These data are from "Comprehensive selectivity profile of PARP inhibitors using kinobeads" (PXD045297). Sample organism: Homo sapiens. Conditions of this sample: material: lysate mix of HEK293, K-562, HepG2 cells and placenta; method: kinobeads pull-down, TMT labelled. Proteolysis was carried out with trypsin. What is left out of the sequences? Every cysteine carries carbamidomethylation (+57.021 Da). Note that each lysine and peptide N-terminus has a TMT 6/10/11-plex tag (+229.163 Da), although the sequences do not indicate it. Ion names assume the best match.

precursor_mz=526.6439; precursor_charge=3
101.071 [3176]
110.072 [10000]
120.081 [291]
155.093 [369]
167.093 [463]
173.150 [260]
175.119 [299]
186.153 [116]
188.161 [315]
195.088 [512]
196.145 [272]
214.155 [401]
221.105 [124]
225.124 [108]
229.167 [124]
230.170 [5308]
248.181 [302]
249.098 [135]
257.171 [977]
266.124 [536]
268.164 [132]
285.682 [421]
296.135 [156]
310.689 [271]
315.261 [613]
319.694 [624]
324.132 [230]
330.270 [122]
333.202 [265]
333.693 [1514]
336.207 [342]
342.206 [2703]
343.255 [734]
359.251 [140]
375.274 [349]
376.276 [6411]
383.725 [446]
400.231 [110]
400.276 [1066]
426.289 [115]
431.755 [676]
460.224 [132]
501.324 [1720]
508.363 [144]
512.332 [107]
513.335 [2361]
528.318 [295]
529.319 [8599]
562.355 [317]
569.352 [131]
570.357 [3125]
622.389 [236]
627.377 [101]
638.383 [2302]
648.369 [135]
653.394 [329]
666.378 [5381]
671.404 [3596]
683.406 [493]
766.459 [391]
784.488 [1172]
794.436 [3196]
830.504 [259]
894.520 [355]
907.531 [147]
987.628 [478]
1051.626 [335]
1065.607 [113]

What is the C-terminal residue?
Lysine, written K.

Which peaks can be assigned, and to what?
{"101.07": "Q immonium", "110.07": "H immonium", "167.09": "internal GH-CO", "195.09": "internal GH", "230.17": "tag ion", "257.17": "y2^2", "266.12": "internal HQ", "285.68": "y3^2", "296.14": "internal TGH", "315.26": "a1", "324.13": "internal GEH", "333.69": "b4^2", "336.21": "y4^2", "343.26": "b1", "359.25": "y1-NH3", "376.28": "y1", "400.28": "b2", "501.32": "a3", "513.34": "y2", "529.32": "b3", "570.36": "y3", "638.38": "a4", "648.37": "b4-H2O", "653.39": "y4-H2O", "666.38": "b4", "671.40": "y4", "784.49": "y5", "794.44": "b5"}

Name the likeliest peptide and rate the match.
* IGEHQLTGHK	firm, 99%

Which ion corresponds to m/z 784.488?
At m/z 784.488: y5, corresponding to the last 5 residues (LTGHK), charge 1+.

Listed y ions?
y1, y2, y3, y4 and y5.

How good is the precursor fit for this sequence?
The calculated m/z equals 526.6436; accordingly, the error equals +0.5 ppm.

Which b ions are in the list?
b1, b2, b3, b4 and b5.